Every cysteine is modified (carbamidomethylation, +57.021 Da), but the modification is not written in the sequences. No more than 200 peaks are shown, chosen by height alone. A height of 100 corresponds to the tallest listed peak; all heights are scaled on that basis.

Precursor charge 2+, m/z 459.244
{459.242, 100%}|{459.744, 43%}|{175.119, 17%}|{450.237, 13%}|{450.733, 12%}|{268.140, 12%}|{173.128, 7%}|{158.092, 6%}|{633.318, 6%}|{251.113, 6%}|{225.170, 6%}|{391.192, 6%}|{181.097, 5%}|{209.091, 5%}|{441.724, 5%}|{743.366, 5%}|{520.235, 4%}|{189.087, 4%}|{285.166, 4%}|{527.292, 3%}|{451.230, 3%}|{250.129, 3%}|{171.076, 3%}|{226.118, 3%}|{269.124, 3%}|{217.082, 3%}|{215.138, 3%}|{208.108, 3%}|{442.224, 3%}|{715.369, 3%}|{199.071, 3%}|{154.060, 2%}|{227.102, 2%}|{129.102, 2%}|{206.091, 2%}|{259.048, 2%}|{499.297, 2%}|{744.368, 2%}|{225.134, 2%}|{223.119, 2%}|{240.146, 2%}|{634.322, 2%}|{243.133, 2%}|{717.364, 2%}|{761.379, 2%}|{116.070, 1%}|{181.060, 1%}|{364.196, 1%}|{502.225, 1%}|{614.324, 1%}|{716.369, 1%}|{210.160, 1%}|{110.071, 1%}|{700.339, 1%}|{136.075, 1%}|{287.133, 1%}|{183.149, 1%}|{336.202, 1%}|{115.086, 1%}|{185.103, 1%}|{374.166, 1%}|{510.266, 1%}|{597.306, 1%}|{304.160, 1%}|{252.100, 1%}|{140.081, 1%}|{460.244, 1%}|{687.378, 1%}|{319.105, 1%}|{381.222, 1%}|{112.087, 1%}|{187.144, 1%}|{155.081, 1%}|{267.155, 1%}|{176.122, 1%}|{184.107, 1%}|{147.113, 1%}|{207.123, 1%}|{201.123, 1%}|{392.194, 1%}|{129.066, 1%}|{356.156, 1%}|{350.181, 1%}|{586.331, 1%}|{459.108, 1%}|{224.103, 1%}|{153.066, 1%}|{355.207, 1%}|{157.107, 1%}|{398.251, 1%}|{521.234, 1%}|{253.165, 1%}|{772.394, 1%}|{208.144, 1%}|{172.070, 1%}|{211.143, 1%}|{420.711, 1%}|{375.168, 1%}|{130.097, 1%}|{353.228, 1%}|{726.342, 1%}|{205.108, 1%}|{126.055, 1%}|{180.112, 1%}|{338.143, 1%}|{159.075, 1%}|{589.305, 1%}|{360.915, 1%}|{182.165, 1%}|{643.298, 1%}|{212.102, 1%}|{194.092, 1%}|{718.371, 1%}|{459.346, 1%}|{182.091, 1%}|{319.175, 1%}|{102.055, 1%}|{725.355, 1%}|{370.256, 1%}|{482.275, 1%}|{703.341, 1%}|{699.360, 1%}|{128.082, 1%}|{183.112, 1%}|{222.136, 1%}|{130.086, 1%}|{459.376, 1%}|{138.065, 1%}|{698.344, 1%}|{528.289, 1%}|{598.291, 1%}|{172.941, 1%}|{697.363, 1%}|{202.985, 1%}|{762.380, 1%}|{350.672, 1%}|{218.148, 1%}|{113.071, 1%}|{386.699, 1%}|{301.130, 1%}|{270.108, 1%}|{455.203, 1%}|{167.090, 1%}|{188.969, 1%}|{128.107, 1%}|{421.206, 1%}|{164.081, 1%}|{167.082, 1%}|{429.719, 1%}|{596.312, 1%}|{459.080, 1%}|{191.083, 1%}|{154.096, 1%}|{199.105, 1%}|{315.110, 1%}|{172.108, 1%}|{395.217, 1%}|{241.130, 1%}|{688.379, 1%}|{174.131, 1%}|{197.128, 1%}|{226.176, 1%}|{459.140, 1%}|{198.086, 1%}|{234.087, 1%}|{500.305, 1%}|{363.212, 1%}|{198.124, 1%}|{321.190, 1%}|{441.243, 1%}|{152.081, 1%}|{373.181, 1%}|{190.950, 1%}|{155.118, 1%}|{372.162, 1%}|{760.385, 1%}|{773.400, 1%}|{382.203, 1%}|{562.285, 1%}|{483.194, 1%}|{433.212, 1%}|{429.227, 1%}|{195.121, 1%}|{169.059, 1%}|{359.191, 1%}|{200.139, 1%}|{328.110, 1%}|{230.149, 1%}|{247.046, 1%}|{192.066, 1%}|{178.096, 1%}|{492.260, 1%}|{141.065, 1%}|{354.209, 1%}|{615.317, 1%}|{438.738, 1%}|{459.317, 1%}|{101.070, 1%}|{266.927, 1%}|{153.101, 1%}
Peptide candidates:
#1 QRLESER [near certain]
Mods: none
Calculated mass: 916.4726 Da
Intensity explained: 54%
Backbone bonds with an ion: 6 of 6
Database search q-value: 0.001
Assignments: y1 at 175.119, y2 at 304.160, y3 at 391.192, y4 at 520.235, y5 at 633.318, y6 2+ at 395.217, b2 at 285.166, b3 at 398.251, b4 at 527.292, b5 at 614.324, b6 at 743.366, y1-H2O at 157.107, y1-NH3 at 158.092, y2-NH3 at 287.133, y3-H2O at 373.181, y3-NH3 at 374.166, y4-H2O at 502.225, y6-NH3 at 772.394, y6-NH3 2+ at 386.699, b2-H2O at 267.155, b2-NH3 at 268.140, b3-NH3 at 381.222, b4-NH3 at 510.266, b5-H2O at 596.312, b6-H2O at 725.355, b6-NH3 at 726.342, a1 at 101.070, a3 at 370.256, a4 at 499.297, a5 at 586.331, a6 at 715.369, precursor-H2O 2+ at 450.237, precursor-NH3 2+ at 450.733, precursor 2+ at 459.242, internal ES-CO at 189.087, internal ES-H2O at 199.071, internal LE-CO at 215.138, internal ES at 217.082, internal LE at 243.133, E immonium at 102.055, R-NH3 immonium at 112.087, y1 M+1 at 176.122, y3 M+1 at 392.194, a4 M+1 at 500.305, y4 M+1 at 521.234, y5 M+1 at 634.322, a6 M+1 at 716.369, b6 M+1 at 744.368, y6-NH3 M+1 at 773.400

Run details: Biological source: Mytilus galloprovincialis. Recorded for this sample: material: digestive gland. Digestion enzyme: trypsin. MS instrument: LTQ Orbitrap Velos.